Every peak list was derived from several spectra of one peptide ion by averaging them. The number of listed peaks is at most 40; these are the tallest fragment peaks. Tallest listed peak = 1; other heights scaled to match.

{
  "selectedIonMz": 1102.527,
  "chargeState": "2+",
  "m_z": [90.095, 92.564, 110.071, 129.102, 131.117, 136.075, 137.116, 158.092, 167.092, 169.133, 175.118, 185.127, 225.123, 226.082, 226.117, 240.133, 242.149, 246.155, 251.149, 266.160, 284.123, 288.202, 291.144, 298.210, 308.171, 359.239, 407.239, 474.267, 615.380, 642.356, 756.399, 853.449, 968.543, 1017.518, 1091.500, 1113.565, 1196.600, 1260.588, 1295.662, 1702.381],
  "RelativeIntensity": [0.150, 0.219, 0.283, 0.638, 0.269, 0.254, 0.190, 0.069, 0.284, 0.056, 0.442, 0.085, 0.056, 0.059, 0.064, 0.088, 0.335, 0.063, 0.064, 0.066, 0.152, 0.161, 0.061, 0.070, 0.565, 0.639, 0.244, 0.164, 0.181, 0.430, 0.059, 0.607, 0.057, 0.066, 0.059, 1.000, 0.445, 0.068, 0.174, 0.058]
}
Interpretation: LQKN[Deamidated]ECQVM[Oxidation]PYPNPADIAR
Estimated probability: 99%
Modifications: deamidation on N4 and oxidation on M9
Chemical formula: C94H150N26O31S2
Calculated monoisotopic mass: 2203.0402 Da
Matched intensity: 55%
Backbone bonds with an ion: 9 of 18
From protein: Dipeptide-binding protein (dppA, P23847)
Residues: 257-275
Taxon: Escherichia coli
Residues the ladder does not order: L1-Q2, K3-M9, P10-Y11, P14-A15
Identified fragments:
imm(Y): 136.075
y1-NH3+: 158.092
y1+: 175.118
int. IA: 185.127
b2-NH3+: 225.123
b2+: 242.149
y2+: 246.155
int. PAD: 284.123
y3+: 359.239
y4+: 474.267
y6+: 642.356
y7+: 756.399
y8+: 853.449
y10+: 1113.565
y11-CH4SO+: 1196.600
y12-CH4SO+: 1295.662

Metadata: Derived from Escherichia coli. The technique used to fragment the peptides was HCD.